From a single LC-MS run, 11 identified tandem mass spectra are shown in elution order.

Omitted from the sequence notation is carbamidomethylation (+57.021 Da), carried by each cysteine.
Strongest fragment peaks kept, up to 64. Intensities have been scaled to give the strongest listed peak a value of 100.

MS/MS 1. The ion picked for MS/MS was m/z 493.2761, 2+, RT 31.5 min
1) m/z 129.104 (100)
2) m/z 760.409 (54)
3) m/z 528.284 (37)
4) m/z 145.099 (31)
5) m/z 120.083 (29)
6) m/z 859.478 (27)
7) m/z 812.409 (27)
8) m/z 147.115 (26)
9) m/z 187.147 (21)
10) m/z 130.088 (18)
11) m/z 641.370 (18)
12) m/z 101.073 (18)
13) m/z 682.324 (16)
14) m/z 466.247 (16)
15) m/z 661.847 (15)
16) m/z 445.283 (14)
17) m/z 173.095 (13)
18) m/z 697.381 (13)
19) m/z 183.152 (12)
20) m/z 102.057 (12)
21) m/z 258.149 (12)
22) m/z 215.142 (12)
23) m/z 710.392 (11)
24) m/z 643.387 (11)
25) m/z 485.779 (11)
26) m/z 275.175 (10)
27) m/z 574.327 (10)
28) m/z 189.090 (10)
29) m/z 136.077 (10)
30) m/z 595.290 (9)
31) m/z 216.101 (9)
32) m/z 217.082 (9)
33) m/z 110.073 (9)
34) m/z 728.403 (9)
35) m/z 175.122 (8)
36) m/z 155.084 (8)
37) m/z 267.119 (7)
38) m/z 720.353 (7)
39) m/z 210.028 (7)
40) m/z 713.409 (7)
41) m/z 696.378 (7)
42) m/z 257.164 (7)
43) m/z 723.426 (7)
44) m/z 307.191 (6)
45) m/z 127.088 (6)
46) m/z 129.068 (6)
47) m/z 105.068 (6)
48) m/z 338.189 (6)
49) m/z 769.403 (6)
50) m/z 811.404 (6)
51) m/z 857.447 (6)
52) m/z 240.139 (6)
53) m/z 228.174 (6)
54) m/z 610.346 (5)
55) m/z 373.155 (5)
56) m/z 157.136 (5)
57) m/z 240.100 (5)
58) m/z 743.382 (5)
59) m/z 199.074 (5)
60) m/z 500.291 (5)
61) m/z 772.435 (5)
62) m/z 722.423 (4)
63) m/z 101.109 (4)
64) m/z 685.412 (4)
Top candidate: KVEEVPER [90%]
Matched peaks:
* 101.109 = a1
* 102.057 = imm. E
* 175.122 = y1
* 228.174 = b2
* 500.291 = y4
* 857.447 = y7

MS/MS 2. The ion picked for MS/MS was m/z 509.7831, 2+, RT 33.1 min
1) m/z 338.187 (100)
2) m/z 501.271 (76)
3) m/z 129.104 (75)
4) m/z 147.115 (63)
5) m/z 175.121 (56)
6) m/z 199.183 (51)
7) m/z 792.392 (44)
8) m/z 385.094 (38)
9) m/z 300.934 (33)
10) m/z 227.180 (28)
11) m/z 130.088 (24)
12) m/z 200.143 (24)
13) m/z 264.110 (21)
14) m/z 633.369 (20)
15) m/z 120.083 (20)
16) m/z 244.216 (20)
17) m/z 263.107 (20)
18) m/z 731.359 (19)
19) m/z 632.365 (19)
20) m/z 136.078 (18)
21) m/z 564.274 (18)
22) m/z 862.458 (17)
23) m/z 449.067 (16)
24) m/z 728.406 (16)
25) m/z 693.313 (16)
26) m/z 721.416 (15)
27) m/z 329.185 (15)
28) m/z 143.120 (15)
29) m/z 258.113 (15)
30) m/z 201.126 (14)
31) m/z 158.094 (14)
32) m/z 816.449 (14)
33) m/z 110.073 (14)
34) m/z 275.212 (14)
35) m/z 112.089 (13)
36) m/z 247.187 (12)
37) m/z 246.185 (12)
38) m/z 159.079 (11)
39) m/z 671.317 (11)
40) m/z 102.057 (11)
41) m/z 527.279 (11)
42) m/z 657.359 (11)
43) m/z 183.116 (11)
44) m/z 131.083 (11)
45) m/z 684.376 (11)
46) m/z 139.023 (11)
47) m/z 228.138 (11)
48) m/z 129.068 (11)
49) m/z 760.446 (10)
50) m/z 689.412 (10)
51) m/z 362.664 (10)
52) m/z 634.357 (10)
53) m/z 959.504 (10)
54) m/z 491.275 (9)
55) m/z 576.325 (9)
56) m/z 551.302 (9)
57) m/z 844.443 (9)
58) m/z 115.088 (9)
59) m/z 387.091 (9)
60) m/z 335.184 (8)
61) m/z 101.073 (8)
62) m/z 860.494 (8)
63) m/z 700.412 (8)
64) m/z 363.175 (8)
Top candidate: RMENLSIR [90%]
Matched peaks:
* 102.057 = imm. E
* 112.089 = imm. R-NH3
* 158.094 = y1-NH3
* 175.121 = y1
* 501.271 = parent-NH3 2+
* 731.359 = b6
* 844.443 = b7
* 862.458 = y7

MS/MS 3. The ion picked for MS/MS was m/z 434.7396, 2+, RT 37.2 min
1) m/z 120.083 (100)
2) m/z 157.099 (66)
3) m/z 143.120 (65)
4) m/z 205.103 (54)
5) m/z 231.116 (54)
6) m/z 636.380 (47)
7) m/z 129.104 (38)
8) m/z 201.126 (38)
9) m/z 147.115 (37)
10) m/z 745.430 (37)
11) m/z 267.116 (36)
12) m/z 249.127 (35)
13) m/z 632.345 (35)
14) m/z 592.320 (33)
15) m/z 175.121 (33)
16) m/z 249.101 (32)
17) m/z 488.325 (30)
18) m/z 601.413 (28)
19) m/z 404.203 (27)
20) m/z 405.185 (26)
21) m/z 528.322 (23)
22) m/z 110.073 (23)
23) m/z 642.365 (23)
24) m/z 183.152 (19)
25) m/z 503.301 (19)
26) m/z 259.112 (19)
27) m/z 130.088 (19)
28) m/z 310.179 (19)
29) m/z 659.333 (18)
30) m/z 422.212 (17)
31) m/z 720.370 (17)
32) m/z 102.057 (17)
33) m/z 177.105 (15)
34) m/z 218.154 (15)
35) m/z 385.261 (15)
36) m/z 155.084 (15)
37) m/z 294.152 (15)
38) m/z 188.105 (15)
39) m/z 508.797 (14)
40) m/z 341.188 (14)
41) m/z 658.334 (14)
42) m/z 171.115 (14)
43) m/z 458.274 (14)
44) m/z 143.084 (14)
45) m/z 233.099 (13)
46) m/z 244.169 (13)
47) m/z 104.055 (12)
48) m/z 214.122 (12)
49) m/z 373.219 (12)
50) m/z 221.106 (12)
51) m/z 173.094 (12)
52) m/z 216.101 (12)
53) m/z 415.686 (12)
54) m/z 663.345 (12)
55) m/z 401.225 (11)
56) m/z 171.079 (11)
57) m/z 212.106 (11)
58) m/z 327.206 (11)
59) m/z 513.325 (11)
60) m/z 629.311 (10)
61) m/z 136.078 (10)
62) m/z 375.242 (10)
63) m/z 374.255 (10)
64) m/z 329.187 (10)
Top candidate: TMAAALYK [90%]
Matched peaks:
* 104.055 = imm. M
* 130.088 = y1-NH3
* 136.078 = imm. Y
* 147.115 = y1
* 205.103 = a2
* 233.099 = b2
* 310.179 = y2
* 636.380 = y6

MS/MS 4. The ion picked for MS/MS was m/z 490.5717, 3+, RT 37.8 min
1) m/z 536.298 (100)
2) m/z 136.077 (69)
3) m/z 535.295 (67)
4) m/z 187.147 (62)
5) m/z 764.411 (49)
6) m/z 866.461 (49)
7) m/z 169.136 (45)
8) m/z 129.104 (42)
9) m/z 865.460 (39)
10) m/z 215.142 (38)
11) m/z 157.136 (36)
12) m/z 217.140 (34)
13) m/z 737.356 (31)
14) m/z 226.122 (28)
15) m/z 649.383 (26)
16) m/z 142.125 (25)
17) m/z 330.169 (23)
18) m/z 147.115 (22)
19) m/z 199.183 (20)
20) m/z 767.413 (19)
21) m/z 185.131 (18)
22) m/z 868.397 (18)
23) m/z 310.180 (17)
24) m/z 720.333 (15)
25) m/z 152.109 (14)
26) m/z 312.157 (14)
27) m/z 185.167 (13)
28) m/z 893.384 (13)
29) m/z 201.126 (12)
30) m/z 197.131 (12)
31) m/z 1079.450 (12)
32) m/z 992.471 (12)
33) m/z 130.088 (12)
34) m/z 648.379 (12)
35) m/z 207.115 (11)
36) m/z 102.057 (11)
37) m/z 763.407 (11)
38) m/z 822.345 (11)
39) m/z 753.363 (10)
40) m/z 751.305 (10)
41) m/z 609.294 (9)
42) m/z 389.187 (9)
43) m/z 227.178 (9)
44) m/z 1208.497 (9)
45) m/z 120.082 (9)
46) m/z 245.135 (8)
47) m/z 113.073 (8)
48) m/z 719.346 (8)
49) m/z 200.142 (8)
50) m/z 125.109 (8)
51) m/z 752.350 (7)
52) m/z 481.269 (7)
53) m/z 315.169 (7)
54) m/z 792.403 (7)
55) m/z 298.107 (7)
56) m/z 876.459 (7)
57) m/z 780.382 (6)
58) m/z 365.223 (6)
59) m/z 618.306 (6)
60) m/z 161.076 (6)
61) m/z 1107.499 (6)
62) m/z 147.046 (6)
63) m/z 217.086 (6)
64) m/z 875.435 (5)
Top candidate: YAKDPDDEEFLK [90%]
Matched peaks:
* 102.057 = imm. E
* 120.082 = imm. F
* 129.104 = y1-H2O
* 130.088 = y1-NH3
* 136.077 = imm. Y
* 147.115 = y1
* 207.115 = a2
* 315.169 = AKD internal
* 609.294 = y10-H2O 2+
* 618.306 = y10 2+
* 780.382 = y6
* 992.471 = y8
* 1107.499 = y9

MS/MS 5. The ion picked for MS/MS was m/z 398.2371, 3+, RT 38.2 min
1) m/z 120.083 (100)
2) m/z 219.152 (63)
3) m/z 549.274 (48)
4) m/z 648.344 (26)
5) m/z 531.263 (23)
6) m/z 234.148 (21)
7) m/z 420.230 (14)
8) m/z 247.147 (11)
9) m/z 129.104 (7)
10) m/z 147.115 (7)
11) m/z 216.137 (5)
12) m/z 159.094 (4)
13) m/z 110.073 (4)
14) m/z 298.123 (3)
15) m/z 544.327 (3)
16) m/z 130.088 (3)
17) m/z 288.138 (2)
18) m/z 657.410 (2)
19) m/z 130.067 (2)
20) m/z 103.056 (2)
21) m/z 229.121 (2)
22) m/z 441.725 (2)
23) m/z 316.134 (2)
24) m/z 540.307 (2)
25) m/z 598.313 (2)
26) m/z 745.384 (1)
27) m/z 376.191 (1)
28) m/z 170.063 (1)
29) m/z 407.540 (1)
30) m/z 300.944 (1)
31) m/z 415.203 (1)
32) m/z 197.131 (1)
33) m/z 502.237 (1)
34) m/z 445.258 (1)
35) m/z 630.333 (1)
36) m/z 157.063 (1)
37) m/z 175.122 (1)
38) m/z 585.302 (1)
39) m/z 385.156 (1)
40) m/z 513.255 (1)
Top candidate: IADVHIVGNVR [90%]
Matched peaks:
* 110.073 = imm. H
* 175.122 = y1
* 445.258 = y4
* 540.307 = y10 2+
* 544.327 = y5
* 657.410 = y6

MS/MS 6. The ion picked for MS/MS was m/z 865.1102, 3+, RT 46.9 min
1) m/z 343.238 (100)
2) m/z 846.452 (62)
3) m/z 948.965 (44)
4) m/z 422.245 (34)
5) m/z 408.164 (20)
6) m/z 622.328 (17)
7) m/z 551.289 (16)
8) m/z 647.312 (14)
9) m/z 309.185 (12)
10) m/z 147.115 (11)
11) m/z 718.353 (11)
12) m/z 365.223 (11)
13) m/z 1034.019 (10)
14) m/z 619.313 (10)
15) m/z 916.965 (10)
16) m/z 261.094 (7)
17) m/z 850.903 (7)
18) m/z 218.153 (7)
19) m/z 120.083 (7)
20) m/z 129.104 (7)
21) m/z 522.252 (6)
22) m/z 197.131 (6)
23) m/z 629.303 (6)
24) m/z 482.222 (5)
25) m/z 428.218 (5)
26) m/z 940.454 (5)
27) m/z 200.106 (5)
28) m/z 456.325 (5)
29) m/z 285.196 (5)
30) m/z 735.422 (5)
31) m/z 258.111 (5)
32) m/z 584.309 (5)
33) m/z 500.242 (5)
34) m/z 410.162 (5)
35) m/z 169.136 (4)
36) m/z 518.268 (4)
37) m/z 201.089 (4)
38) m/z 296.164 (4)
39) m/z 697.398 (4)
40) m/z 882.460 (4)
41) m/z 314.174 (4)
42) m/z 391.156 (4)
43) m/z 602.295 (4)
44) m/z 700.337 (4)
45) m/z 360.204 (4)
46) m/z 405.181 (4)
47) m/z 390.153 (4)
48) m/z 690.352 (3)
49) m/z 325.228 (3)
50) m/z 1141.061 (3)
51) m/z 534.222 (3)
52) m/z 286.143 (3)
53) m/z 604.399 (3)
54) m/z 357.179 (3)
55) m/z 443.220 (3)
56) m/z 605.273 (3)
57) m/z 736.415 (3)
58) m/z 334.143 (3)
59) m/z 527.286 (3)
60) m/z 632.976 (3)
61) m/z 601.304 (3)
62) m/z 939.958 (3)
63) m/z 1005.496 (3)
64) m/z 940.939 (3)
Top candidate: AAGLDVGLPVGQM(+15.99)GNSEVGHTNIGAGR [90%]
Matched peaks:
* 200.106 = b3
* 286.143 = GLD internal
* 357.179 = AGLD internal
* 360.204 = y4
* 428.218 = b5
* 527.286 = b6
* 584.309 = b7
* 647.312 = y13-H2O 2+
* 697.398 = b8
* 850.903 = y17 2+
* 882.460 = y9
* 916.965 = y19-CH4SO 2+
* 939.958 = y19-H2O 2+
* 940.454 = y19-NH3 2+
* 948.965 = y19 2+
* 1005.496 = y20 2+
* 1034.019 = y21 2+
* 1141.061 = y23 2+

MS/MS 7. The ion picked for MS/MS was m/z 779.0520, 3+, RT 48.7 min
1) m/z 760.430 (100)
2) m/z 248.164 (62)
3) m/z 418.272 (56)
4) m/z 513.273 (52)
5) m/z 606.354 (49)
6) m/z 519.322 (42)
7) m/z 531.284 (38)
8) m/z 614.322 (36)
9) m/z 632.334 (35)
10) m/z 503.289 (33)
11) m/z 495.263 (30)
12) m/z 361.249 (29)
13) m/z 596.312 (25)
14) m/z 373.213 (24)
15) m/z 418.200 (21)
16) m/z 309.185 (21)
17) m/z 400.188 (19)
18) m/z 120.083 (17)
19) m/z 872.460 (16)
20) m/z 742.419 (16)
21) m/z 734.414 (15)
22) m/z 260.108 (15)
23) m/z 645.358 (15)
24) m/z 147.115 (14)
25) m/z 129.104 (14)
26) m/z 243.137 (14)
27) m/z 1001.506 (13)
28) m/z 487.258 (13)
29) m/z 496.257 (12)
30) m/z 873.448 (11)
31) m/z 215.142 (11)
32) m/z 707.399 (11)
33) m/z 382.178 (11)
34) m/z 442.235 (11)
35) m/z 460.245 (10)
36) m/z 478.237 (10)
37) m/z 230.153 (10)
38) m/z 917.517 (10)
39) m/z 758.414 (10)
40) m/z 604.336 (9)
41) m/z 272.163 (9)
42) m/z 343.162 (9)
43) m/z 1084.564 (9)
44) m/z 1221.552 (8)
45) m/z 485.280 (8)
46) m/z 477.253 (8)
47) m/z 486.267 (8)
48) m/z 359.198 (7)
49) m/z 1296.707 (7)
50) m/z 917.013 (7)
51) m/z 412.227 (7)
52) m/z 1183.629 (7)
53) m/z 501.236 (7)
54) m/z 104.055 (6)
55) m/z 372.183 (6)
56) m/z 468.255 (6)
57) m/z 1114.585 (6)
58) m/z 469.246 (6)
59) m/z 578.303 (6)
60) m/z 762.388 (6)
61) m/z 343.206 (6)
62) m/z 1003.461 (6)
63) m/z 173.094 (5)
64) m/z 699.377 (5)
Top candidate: GNQQFHYQFALENGTLNPEK [90%]
Matched peaks:
* 120.083 = imm. F
* 129.104 = y1-H2O
* 147.115 = y1
* 373.213 = y3
* 469.246 = y4-H2O
* 487.258 = y4
* 758.414 = y7
* 872.460 = y8
* 1001.506 = y9
* 1114.585 = y10
* 1221.552 = b10

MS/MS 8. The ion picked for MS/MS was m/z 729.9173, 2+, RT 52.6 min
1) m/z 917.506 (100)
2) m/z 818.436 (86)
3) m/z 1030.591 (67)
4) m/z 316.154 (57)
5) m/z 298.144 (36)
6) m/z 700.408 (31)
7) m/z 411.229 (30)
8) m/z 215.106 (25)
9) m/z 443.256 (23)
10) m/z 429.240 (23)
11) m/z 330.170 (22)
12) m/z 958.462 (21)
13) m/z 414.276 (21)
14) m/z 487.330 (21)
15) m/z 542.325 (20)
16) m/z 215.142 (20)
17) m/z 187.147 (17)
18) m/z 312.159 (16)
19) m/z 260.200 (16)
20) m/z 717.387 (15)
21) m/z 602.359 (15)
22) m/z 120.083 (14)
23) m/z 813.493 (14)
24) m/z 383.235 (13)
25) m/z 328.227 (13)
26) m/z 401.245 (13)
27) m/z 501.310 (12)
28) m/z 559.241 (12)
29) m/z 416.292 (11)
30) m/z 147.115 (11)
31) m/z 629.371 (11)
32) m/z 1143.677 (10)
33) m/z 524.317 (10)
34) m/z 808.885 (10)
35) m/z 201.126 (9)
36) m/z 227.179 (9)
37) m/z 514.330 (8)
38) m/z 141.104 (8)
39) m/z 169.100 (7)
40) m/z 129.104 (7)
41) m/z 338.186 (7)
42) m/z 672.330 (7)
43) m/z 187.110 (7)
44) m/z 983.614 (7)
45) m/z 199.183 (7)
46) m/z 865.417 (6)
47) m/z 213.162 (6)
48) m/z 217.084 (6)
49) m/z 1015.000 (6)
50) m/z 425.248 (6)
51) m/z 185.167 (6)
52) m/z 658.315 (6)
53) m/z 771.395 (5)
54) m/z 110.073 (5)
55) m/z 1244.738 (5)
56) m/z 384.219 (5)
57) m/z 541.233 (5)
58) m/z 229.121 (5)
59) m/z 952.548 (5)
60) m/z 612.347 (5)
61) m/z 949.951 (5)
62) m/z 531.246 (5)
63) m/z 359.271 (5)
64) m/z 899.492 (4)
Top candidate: VDTLLVTDDAGVLK [99%]
Matched peaks:
* 129.104 = y1-H2O
* 147.115 = y1
* 185.167 = LV-CO internal
* 187.110 = a2
* 187.147 = TL-CO internal
* 199.183 = LL-CO internal
* 201.126 = VT internal
* 213.162 = LV internal
* 215.106 = b2
* 215.142 = TL internal
* 217.084 = DT internal
* 227.179 = LL internal
* 260.200 = y2
* 298.144 = b3-H2O
* 312.159 = DTL-H2O internal
* 316.154 = b3
* 328.227 = TLL internal
* 330.170 = DTL internal
* 359.271 = y3
* 401.245 = a4
* 411.229 = b4-H2O
* 416.292 = y4
* 429.240 = b4
* 443.256 = DTLL internal
* 487.330 = y5
* 514.330 = a5
* 524.317 = b5-H2O
* 542.325 = b5
* 602.359 = y6
* 717.387 = y7
* 818.436 = y8
* 899.492 = y9-H2O
* 917.506 = y9
* 1030.591 = y10
* 1143.677 = y11

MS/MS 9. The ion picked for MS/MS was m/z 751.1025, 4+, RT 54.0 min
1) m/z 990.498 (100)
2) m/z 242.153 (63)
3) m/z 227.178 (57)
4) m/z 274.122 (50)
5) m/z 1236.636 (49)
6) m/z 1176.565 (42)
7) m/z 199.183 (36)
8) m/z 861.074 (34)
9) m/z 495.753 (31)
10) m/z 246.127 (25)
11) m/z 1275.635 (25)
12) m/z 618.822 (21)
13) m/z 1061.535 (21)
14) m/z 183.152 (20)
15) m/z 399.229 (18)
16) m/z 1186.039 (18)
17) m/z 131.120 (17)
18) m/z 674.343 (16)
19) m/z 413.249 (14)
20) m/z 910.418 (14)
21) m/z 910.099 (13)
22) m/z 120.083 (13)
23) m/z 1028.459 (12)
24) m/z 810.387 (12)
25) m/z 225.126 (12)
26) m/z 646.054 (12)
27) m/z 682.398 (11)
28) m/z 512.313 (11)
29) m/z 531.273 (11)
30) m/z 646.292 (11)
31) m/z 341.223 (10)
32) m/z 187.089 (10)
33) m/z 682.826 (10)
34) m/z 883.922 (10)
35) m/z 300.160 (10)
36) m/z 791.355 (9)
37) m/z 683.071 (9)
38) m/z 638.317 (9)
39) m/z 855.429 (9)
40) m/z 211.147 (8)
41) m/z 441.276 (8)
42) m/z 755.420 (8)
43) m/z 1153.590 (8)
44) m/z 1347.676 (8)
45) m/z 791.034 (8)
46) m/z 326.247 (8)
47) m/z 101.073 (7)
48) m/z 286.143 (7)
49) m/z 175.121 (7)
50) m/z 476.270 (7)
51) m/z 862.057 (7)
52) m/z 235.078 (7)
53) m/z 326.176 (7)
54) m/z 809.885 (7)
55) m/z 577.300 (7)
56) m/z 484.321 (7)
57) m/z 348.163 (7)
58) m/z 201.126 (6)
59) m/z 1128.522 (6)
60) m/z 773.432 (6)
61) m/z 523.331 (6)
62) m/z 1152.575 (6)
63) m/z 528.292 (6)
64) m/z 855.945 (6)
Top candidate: SWFPIDSIDEEVSHSNEEEDEVPRR [90%]
Matched peaks:
* 120.083 = imm. F
* 175.121 = y1
* 246.127 = a2
* 274.122 = b2
* 646.054 = y22 4+
* 682.826 = y23 4+
* 683.071 = y23 4+ isotope
* 791.034 = y20 3+
* 861.074 = y22 3+
* 910.099 = y23 3+
* 1028.459 = y17 2+
* 1128.522 = y19 2+
* 1186.039 = y20 2+
Looks chimeric with: LQVTVMTIQPNDDIGLEVHK/3 at m/z 750.74, with b2 242.153, b3 341.223, y6 682.398, b7 773.432, y11 1236.636

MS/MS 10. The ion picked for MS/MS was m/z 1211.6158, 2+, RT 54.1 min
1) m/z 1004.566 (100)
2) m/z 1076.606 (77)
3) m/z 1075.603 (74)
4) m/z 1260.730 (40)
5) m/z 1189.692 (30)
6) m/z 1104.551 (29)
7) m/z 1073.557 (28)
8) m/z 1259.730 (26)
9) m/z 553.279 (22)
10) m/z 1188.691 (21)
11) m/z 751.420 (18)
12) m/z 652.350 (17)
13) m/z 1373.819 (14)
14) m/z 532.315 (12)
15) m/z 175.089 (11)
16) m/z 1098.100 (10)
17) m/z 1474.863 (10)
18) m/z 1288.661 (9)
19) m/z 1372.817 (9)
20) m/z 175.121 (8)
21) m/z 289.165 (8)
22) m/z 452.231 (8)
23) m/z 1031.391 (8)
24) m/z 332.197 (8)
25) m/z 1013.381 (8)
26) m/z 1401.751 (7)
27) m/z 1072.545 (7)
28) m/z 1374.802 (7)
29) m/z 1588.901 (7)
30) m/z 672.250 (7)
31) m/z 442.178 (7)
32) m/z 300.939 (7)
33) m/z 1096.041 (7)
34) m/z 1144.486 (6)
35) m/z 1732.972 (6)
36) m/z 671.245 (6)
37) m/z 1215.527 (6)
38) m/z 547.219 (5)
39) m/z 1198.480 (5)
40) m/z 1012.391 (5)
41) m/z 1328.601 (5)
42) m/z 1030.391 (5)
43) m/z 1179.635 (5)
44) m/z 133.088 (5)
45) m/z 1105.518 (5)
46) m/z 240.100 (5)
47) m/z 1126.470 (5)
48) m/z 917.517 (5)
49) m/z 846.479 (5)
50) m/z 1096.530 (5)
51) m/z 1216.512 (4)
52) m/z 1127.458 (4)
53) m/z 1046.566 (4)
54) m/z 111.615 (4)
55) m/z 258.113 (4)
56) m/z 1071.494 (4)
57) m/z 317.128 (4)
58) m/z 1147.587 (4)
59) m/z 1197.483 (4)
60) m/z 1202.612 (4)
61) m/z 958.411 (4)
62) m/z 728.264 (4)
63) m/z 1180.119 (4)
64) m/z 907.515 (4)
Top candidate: TLPNGYDM(+15.99)ILNQEASNISLGQK [90%]
Matched peaks:
* 332.197 = y3
* 532.315 = y5
* 846.479 = y8
* 917.517 = y9
* 1046.566 = y10
* 1072.545 = y20-CH4SO 2+
* 1096.041 = y20-NH3 2+
* 1104.551 = y20 2+
* 1202.612 = parent-H2O 2+
* 1288.661 = y12
* 1401.751 = y13

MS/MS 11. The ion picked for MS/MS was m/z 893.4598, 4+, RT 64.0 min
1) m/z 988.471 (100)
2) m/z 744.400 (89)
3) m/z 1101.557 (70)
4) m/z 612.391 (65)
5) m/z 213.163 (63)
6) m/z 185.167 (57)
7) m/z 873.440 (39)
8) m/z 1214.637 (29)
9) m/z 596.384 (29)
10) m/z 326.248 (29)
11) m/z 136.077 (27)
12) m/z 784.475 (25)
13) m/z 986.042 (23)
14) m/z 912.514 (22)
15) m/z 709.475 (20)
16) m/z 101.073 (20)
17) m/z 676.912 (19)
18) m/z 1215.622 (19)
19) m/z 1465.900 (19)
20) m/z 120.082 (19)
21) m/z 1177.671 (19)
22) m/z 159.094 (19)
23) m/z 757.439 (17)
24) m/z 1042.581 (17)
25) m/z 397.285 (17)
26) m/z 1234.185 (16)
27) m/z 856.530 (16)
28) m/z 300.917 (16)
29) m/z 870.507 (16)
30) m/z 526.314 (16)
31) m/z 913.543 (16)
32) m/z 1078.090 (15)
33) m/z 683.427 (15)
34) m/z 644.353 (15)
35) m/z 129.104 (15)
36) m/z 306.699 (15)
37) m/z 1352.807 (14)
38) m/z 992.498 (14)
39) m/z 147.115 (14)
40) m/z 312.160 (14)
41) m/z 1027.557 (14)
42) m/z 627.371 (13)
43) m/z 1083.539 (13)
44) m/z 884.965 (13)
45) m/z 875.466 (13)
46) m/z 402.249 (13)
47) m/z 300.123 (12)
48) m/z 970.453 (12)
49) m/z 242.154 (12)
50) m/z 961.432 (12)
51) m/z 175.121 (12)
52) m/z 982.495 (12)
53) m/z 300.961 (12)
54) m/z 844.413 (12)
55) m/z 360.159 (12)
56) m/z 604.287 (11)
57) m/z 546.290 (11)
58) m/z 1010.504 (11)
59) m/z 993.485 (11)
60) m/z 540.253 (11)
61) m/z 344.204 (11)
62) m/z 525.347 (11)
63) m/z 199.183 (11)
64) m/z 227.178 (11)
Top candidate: YTQFLQQTIPSDLSGLHVCLDGANGATAPLLNR [90%]
Matched peaks:
* 101.073 = imm. Q
* 120.082 = imm. F
* 136.077 = imm. Y
* 175.121 = y1
* 300.123 = PSD internal
* 306.699 = y5 2+
* 402.249 = y3
* 540.253 = b4
* 612.391 = y5
* 683.427 = y6
* 784.475 = y7
* 992.498 = b8-H2O
* 993.485 = b8-NH3
* 1010.504 = b8
* 1215.622 = y24-H2O 2+

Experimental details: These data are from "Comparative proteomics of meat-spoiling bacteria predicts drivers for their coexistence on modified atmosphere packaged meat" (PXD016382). Sample conditions: material: bacterial cells; medium: meat simulation medium; time: exponential growth phase. Peptides were produced with trypsin as the protease. Fragmentation: HCD; instrument: Q Exactive HF-X.